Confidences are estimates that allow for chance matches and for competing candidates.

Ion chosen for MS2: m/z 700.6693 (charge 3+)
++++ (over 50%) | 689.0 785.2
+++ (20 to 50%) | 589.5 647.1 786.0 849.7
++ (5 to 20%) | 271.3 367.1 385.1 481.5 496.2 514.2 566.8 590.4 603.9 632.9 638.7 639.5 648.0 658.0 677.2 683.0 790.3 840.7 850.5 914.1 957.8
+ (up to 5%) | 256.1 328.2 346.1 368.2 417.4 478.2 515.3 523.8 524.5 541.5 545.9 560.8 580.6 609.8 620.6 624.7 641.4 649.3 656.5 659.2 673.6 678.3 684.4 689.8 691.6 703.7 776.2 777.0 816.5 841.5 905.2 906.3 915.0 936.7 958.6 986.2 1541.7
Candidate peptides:
1. EGSEEYLDSEKYELRPR 99%
Modified residues: none | Elemental formula: C90H138N24O34 | Backbone bonds with an ion: 12 of 16 | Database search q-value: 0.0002 | Taxon: Mycobacterium tuberculosis | Observed mass: 2098.986 Da
Peak annotations: y12++ at 785.2, y10++ at 647.1, y13++ at 849.7, y9++ at 589.5, y15+++ or y10-NH3++ at 638.7, b5-H2O at 514.2, b6-H2O at 677.2, y7++ at 481.5, y14++ at 914.1, y16+++ at 658.0, y13+++ at 566.8, y15++ at 957.8, y4++ at 271.3, b4-H2O at 385.1, b7-H2O at 790.3, y16++ at 986.2, b6-H2O 13C at 678.3, y4 at 541.5, y6++ at 417.4, b5-H2O 13C at 515.3, y11++ at 703.7, y8++ at 545.9, b13-H2O at 1541.7, b3-H2O at 256.1

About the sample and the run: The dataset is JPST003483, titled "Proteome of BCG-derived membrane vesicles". The material is from Mycobacterium tuberculosis variant bovis BCG. The sample: strain: BCG; material: membrane vesicles; extract: SDS-PAGE in-gel tryptic digest. Protease used: trypsin. Spectrometer: LTQ Orbitrap Velos Pro. Fragments were measured at unit resolution, so match them within 0.5 m/z.